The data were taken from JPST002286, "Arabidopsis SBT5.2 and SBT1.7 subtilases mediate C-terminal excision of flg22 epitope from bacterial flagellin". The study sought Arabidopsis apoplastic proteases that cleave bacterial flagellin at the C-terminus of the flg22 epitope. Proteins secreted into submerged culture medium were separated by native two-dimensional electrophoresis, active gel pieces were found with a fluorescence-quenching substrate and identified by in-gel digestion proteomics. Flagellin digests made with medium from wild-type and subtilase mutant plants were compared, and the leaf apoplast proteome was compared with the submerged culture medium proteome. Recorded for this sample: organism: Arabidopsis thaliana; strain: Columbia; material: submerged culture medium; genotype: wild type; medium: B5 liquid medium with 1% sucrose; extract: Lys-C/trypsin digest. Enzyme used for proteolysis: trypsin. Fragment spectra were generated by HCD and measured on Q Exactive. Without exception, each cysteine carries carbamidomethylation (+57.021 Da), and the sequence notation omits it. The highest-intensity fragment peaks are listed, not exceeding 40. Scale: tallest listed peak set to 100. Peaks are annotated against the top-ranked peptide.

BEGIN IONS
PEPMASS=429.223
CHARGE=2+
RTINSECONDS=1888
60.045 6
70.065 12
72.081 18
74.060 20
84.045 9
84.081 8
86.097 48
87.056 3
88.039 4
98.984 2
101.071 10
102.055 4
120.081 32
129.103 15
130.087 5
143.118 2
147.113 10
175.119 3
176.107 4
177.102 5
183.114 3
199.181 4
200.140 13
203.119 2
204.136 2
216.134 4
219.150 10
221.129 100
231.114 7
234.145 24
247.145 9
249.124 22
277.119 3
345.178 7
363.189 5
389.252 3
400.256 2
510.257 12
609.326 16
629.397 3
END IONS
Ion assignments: 60.045 = imm. S; 72.081 = imm. V; 74.060 = a1; 84.045 = imm. E-H2O; 84.081 = imm. K-NH3; 102.055 = imm. E; 120.081 = imm. F; 129.103 = y1-H2O; 130.087 = y1-NH3; 147.113 = y1; 216.134 = y2-H2O; 219.150 = internal FV-CO; 221.129 = a2; 231.114 = b2-H2O; 234.145 = y2; 247.145 = internal FV; 249.124 = b2; 277.119 = internal FE; 345.178 = y3-H2O; 363.189 = y3; 510.257 = y4; 609.326 = y5
Proposed sequence: TFVFESK
How sure: 0.99
Mods: none; Calculated monoisotopic mass: 856.4331 Da; Bond coverage: 5 of 6; Precursor neutral mass: 856.431 Da